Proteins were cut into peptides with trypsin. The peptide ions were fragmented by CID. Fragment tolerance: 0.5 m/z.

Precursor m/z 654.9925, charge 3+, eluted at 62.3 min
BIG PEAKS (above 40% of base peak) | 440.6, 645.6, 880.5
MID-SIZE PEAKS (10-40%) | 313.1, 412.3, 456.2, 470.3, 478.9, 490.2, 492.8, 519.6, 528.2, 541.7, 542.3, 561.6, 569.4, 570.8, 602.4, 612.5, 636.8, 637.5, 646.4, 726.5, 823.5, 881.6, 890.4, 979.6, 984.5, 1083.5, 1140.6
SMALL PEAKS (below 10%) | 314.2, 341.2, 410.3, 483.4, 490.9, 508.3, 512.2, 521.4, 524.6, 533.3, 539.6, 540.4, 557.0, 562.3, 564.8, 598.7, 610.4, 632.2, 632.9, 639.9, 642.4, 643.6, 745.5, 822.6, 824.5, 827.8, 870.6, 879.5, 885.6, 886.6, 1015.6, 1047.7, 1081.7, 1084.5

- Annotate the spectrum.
  612.5 [y5], 726.5 [y6 +N], 823.5 [y7 +P], 412.3 [y7++], 880.5 [y8 +G], 979.6 [y9 +V], 490.2 [y9++], 885.6 [y16++], 456.2 [b4], 642.4 [b6 +GE], 984.5 [b9 +ENV], 492.8 [b9++], 1083.5 [b10 +V], 542.3 [b10++], 1140.6 [b11 +G], 570.8 [b11++], 890.4 [b17++], 824.5 [y7 isotope], 881.6 [y8 isotope], 1084.5 [b10 isotope]

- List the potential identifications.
  GK(+8.01)DFGEENVVGPNDNVVR(+10.01)
Estimated confidence: 0.99
Not ruled out: -